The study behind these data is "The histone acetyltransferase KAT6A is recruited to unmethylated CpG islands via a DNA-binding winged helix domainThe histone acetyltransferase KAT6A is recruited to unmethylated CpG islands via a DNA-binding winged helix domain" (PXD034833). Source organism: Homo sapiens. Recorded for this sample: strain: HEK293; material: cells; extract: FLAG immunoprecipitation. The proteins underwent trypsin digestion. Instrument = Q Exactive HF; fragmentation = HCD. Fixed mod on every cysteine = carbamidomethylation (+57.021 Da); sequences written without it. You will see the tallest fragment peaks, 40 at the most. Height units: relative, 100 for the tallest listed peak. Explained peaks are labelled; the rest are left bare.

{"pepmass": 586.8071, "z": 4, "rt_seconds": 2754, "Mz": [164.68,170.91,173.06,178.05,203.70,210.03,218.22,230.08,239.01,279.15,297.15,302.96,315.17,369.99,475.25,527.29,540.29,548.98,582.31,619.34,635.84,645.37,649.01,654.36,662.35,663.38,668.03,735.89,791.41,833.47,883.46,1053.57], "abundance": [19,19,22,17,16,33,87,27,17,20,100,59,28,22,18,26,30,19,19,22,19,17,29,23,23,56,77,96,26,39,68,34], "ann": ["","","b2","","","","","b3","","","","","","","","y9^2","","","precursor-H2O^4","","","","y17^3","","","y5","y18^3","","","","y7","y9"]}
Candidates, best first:
  GDGIGPTRQPPSQGLGYPKYQK - probable, 90%
Modified residues: none; Formula: C104H162N30O32; Calculated mass: 2343.1971 Da; Error: +0.9 ppm; Share of listed intensity explained: 32%; Cleavages seen: 7 of 21; Neutral mass: 2343.199 Da; Order not shown by the fragments: G1-D2, P6-Q13, G14-L15, G16-Y17, P18-K22